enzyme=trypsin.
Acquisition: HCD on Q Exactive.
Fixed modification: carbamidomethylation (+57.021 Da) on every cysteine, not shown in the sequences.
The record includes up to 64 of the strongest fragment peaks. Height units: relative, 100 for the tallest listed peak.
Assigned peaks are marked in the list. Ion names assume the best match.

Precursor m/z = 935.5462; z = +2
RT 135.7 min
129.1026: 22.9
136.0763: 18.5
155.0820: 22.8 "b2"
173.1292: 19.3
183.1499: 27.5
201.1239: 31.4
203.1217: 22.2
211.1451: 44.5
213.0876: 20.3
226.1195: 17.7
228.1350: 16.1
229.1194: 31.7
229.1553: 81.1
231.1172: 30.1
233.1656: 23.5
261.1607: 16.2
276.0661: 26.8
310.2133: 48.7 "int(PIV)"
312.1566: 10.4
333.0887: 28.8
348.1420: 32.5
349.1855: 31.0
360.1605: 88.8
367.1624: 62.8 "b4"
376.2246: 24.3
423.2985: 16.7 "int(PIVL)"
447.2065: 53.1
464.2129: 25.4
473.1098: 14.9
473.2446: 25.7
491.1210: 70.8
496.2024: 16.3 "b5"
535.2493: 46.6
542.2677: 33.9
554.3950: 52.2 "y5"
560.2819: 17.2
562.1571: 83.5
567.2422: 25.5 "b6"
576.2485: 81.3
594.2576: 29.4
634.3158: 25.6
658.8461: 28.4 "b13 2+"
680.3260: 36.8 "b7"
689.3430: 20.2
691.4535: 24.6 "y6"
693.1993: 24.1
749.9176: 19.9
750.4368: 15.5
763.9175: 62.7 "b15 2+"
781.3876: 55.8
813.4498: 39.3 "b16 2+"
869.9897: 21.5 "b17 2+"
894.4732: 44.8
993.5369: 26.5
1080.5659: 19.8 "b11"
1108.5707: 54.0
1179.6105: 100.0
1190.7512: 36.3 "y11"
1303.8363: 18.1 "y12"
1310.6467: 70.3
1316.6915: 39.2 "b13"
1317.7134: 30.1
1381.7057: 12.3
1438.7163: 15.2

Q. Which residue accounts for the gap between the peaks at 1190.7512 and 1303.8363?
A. Gap 113.0851: leucine or isoleucine (L/I), residue mass 113.0841.

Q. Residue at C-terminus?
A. Leucine or isoleucine, i.e. L/I.

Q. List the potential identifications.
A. PGPDEAITTVVVHPIVLL
Confidence: 99%

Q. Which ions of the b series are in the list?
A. b2, b4, b5, b6, b7, b11, b13, b15, b16 and b17.